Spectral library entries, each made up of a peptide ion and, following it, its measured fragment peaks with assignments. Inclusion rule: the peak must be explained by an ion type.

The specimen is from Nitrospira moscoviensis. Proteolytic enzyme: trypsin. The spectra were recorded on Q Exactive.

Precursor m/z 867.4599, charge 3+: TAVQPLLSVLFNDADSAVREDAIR
183.149 23 int PL-CO
201.123 10 int LS
211.143 28 int PL
228.133 47 int VQ
272.158 30 b3
299.170 9 int AVQ
359.238 48 y3
508.778 22 y9++
510.328 8 int PLLSV
601.810 23 y11++
789.879 22 y14++
846.416 32 y15++
895.945 12 y16++
939.469 46 y17++
996.006 18 y18++
1016.545 24 y9
1052.547 9 y19++
1092.579 9 y20-NH3++
1101.077 100 y20++
1157.095 14 b22++
1202.602 14 y11
Match probability: 0.99

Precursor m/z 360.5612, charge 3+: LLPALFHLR
86.097 100 L/I immonium
120.080 18 F immonium
141.102 24 int PA-CO
169.097 21 int PA
175.118 14 y1
199.179 30 a2
227.175 6 b2
286.668 6 y4++
425.255 11 y3
572.327 14 y4
685.402 17 y5
756.441 12 y6
Match probability: 0.99

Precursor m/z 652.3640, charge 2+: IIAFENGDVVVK
102.055 3 E immonium
120.080 17 F immonium
129.102 7 y1-H2O
130.086 5 y1-NH3
147.112 12 y1
157.133 3 int IA-CO
185.128 4 int IA
191.117 15 int AF-CO
199.179 100 a2
219.111 8 int AF
227.174 50 b2
246.180 9 y2
249.121 3 int FE-CO
277.117 6 int FE
287.098 4 int NGD
298.211 14 b3
345.247 9 y3
348.153 3 int AFE
386.164 5 int NGDV
416.139 3 int ENGD
444.316 10 y4
616.360 6 y6
730.405 11 y7
859.446 11 y8
1006.517 9 y9
1077.552 22 y10
Match probability: 0.99